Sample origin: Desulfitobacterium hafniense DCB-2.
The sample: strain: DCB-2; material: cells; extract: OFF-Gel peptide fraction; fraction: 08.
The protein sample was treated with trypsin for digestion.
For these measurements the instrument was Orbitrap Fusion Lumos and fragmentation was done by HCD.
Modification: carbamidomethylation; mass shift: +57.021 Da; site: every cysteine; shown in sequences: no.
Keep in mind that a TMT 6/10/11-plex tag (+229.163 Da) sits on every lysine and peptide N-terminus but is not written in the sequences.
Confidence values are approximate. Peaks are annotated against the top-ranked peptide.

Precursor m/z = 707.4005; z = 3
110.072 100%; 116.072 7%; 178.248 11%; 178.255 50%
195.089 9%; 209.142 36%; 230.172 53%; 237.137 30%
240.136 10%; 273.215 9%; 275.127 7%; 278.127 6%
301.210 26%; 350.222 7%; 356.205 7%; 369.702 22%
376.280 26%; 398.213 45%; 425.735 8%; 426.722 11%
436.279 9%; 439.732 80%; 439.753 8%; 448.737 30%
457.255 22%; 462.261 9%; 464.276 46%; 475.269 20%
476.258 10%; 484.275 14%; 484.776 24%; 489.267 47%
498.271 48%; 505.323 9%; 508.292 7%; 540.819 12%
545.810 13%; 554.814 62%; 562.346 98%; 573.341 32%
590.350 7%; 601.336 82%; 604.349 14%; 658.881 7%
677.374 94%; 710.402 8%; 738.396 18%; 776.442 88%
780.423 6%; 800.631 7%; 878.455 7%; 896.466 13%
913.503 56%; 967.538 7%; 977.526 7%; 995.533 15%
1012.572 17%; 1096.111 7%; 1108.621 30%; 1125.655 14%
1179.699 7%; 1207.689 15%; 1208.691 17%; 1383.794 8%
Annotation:
110.07 → immonium H
195.09 → internal HG
209.14 → internal VH-CO
230.17 → cleaved tag
237.14 → internal VH
273.22 → a1
275.13 → internal HH
301.21 → b1
350.22 → internal LVH
369.70 → b4²⁺
376.28 → y1
398.21 → b5²⁺
436.28 → a2
439.73 → b6-H2O²⁺
448.74 → b6²⁺
457.26 → y6²⁺
464.28 → b2
489.27 → b7-H2O²⁺
498.27 → b7²⁺
505.32 → y2
545.81 → b8-H2O²⁺
554.81 → b8²⁺
562.35 → y3
573.34 → a3
601.34 → b3
604.35 → b9²⁺
677.37 → y4
710.40 → a4
738.40 → b4
776.44 → y5
878.46 → b6-H2O
896.47 → b6
913.50 → y6
967.54 → a7
977.53 → b7-H2O
995.53 → b7
1012.57 → y7
1108.62 → b8
1125.66 → y8
1179.70 → a9
1207.69 → b9
1208.69 → b9+i
Proposed sequence: AYHHGTVLVHVDGEK, 0.99
PTMs: only the fixed ones
Mass error: +10.2 ppm
Bond coverage: 14 of 14
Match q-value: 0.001
Protein match: lipoate--protein ligase (Dhaf_2894, B8FYJ4)
Location: 146-160
Observed mass: 2119.180 Da